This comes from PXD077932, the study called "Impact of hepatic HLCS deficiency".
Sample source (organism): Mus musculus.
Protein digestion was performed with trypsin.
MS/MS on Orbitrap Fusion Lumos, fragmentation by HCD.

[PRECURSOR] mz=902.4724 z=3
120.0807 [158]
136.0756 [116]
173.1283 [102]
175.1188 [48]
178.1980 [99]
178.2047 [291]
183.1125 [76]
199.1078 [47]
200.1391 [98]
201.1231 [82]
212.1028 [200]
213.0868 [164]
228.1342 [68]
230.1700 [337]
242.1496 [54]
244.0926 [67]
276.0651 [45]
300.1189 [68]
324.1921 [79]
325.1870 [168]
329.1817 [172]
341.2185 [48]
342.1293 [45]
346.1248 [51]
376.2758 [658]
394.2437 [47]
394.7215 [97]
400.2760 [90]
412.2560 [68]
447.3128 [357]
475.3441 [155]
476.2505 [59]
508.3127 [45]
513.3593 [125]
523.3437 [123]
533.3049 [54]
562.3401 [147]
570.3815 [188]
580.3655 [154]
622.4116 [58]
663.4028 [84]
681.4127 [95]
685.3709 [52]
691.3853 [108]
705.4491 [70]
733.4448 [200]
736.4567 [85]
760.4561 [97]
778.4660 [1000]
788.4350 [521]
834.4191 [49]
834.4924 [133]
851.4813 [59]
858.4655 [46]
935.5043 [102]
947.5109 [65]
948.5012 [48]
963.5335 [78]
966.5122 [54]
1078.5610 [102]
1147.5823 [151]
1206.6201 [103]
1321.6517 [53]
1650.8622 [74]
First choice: QVLALC[Carbamidomethyl]VYPNLLSSPDFPEDAK[TMT6plex]
ID confidence: 0.99
Calculated mass: 2704.3985 Da | Error: -1.2 ppm | Intensity explained: 43% | From protein: Alanine aminotransferase 1 (Gpt, Q8QZR5) | Protein positions: 84-105 | Measured neutral mass: 2704.395 Da | Order not fixed by the main ion series: Q1-V2, L5-C6, V7-Y8, P9-L12, P15-D16
Peak identities: 376.2758: y1 +K[TMT6plex], 447.3128: y2 +A, 562.3401: y3 +D, 691.3853: y4 +E, 788.4350: y5 +P, 394.7215: y5++, 935.5043: y6 +F, 1147.5823: y8 +PD, 1321.6517: y10 +SS, 228.1342: b2 +QV, 341.2185: b3 +L, 412.2560: b4 +A, 685.3709: b6 +LC[Carbamidomethyl], 947.5109: b8 +VY, 324.1921: b3-NH3, 394.2437: b4-H2O, 508.3127: b5-NH3, 200.1391: a2, 300.1189: internal-SPD, 325.1870: internal-PNL, 342.1293: internal-PED, 120.0807: immonium F, 136.0756: immonium Y, 230.1700: cleaved tag